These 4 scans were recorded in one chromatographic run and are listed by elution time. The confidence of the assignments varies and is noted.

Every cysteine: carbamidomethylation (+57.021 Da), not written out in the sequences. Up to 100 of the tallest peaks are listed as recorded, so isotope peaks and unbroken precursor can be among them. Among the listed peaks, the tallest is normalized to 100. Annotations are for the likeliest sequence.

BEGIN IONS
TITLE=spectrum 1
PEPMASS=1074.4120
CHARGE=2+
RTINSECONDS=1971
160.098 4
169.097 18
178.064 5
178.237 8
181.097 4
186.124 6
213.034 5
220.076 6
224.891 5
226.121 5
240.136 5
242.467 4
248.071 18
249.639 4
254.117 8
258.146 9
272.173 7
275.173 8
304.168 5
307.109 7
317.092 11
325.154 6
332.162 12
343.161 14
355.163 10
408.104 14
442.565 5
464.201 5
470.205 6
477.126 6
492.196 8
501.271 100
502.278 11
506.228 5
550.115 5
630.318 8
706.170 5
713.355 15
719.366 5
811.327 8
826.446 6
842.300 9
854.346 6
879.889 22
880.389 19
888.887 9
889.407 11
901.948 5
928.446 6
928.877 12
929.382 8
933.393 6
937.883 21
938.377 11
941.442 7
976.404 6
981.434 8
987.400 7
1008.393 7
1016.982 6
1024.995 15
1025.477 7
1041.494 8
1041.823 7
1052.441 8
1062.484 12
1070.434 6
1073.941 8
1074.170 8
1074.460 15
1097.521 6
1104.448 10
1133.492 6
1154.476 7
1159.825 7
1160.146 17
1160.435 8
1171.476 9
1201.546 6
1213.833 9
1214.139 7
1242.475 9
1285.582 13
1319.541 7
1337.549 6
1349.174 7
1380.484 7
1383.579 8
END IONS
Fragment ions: y2 (275.173) | y4 (501.271) | y5 (630.318) | y6 (811.327) | y11 (1380.484) | b4 (343.161) | b5 (506.228) | b8 (854.346) | y2-17 (258.146) | y6-98 (713.355) | y7-98 (826.446) | y12-98 (1383.579) | y16-98^2+ (937.883) | b3-18 (254.117) | b4-18 (325.154) | int. PAY (332.162) | int. PEQ (355.163) | int. PAYC (492.196) | y4 isotope (502.278) | y16-98^2+ isotope (938.377)
Proposed sequence: SSPAYCTSSS[Phospho]DIT[Phospho]EPEQK at M+1
Confidence in the match: unlikely, 30%
Other possibilities: SSPAYCTSS[Phospho]SDIT[Phospho]EPEQK at M+1, unlikely, 30%; SSPAYCTS[Phospho]SSDIT[Phospho]EPEQK at M+1, unlikely, 25%; SSPAYCT[Phospho]SSSDIT[Phospho]EPEQK at M+1, unlikely, 10%
Protein: Ras/Rap GTPase-activating protein SynGAP (Syngap1, F6SEU4)

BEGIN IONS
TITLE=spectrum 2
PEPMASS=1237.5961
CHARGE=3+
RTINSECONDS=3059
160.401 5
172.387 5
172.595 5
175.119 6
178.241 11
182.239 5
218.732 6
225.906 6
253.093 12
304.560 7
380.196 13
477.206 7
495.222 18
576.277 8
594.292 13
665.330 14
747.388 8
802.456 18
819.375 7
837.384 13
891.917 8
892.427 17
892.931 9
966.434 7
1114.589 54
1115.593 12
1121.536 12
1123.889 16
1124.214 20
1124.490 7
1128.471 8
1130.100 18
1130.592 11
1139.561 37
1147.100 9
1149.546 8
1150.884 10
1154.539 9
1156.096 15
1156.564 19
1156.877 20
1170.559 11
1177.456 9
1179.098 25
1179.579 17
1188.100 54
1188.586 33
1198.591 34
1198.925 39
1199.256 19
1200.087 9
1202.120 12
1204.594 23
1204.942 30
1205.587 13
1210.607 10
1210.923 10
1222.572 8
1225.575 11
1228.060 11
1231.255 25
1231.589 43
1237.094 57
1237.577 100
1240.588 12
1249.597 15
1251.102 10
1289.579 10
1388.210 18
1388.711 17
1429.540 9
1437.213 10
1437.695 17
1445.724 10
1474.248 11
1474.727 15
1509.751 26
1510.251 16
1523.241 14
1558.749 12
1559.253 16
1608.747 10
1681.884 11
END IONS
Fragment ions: y1 (175.119) | y8 (802.456) | y11 (1114.589) | y17 (1681.884) | y23^2+ (1179.098) | y25^2+ (1251.102) | y29^2+ (1437.213) | y31^2+ (1523.241) | y32^2+ (1558.749) | b3 (380.196) | b4 (495.222) | b5 (594.292) | b6 (665.330) | b8 (837.384) | y22-18^2+ (1121.536) | y23-98^2+ (1130.100) | y23-17^2+ (1170.559) | y25-98^2+ (1202.120) | y29-98^2+ (1388.210) | y30-98^2+ (1445.724) | y31-98^2+ (1474.248) | y32-98^2+ (1509.751) | b4-18 (477.206) | b5-18 (576.277) | b8-18 (819.375) | b23-18^2+ (1154.539) | b25-98^2+ (1200.087) | b26-98^2+ (1249.597) | b26-18^2+ (1289.579) | precursor-98^3+ (1204.594) | precursor-18^3+ (1231.255) | int. HD (253.093) | y11 isotope (1115.593) | y23-98^2+ isotope (1130.592) | precursor-18^3+ isotope (1231.589) | y29-98^2+ isotope (1388.711) | y32-98^2+ isotope (1510.251) | y32^2+ isotope (1559.253)
Proposed sequence: EIHDVAGDGDSLGSPGPTRS[Phospho]PSLGNVPNTPASTISAR at M+1
Confidence in the match: likely, 65%
Other possibilities: EIHDVAGDGDSLGSPGPTRSPS[Phospho]LGNVPNTPASTISAR at M+1, unlikely, 15%; EIHDVAGDGDSLGSPGPT[Phospho]RSPSLGNVPNTPASTISAR at M+1, unlikely, 10%
Protein: Centrosomal protein of 170 kDa protein B (Cep170b, Q80U49)

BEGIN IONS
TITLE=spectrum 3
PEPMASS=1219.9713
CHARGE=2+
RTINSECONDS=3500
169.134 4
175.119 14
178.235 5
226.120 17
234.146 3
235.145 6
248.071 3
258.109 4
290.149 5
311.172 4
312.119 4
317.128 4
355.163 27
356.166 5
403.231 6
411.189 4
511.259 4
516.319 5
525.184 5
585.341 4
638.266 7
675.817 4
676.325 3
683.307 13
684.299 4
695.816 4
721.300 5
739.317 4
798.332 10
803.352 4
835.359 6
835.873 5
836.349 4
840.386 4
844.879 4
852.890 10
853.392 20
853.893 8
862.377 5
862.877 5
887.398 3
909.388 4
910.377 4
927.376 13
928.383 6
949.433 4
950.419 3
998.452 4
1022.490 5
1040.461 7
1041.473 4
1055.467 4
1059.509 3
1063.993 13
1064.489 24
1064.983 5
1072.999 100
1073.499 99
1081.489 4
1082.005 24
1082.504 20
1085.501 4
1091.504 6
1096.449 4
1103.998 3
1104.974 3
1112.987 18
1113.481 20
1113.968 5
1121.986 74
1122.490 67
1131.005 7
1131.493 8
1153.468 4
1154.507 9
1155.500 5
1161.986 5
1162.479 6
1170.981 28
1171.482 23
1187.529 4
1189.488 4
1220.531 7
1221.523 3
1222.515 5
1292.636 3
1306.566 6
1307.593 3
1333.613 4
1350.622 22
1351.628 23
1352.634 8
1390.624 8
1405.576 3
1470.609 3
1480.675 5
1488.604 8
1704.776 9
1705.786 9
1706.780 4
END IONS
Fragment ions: y1 (175.119) | y2 (290.149) | y3 (403.231) | y4 (516.319) | y5 (683.307) | y18^2+ (1096.449) | b2 (248.071) | b4 (525.184) | b5 (638.266) | b6 (739.317) | b8 (950.419) | y5-98 (585.341) | y9-98 (1022.490) | y10-98 (1189.488) | y13-98 (1488.604) | b6-18 (721.300) | b7-18 (835.359) | precursor-98^2+ (1170.981) | precursor-98^2+ isotope (1171.482)
Proposed sequence: SCYNLTNPSDS[Phospho]GRGS[Phospho]S[Phospho]LLDR
Confidence in the match: probable, 90%
Other possibilities: SCYNLTNPS[Phospho]DSGRGS[Phospho]S[Phospho]LLDR, unlikely, 5%
Modifications: phosphorylation on S11, phosphorylation on S15 and phosphorylation on S16
Calculated mass: 2437.9012 Da
Precursor mass error: +11.0 ppm
Cleavages seen: 10 of 19
Protein: Tetratricopeptide repeat protein 7B (Ttc7b, E9Q6P5)

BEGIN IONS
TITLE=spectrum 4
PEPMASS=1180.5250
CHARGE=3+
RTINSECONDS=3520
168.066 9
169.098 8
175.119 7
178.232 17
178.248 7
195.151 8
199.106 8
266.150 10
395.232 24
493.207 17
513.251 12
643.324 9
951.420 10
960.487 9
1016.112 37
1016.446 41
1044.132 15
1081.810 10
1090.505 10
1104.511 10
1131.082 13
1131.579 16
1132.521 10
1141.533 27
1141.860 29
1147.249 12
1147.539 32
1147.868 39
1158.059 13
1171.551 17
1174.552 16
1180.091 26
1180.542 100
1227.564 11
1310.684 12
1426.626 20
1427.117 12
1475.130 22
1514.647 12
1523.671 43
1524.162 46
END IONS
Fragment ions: y1 (175.119) | y5 (643.324) | y9^2+ (513.251) | y11 (1227.564) | y27^2+ (1426.626) | y28^2+ (1475.130) | y29^2+ (1523.671) | b4 (493.207) | y29-18^2+ (1514.647) | b4-98 (395.232) | precursor-98^3+ (1147.539) | int. PA (169.098) | int. TP (199.106) | int. PPA (266.150) | precursor-98^3+ isotope (1147.868) | y27^2+ isotope (1427.117) | y29^2+ isotope (1524.162)
Proposed sequence: T[Phospho]PLTPPPASGTSSNTDVCSVFDSDHSASPFHSR at M+1
Confidence in the match: unlikely, 30%
Other possibilities: TPLT[Phospho]PPPASGTSSNTDVCSVFDSDHSASPFHSR at M+1, unlikely, 30%; something else, possible, 40%

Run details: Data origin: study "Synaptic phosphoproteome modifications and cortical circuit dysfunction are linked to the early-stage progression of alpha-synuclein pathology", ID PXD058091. The sample was obtained from Mus musculus. The sample: strain: C57; material: sensorimotor cortex homogenate; treatment: alpha-synuclein preformed fibrils; time: 3 months post-injection; extract: phosphopeptide enrichment (PolyMAC). Digested with trypsin. Instrument: Orbitrap Fusion Lumos; fragmentation: HCD.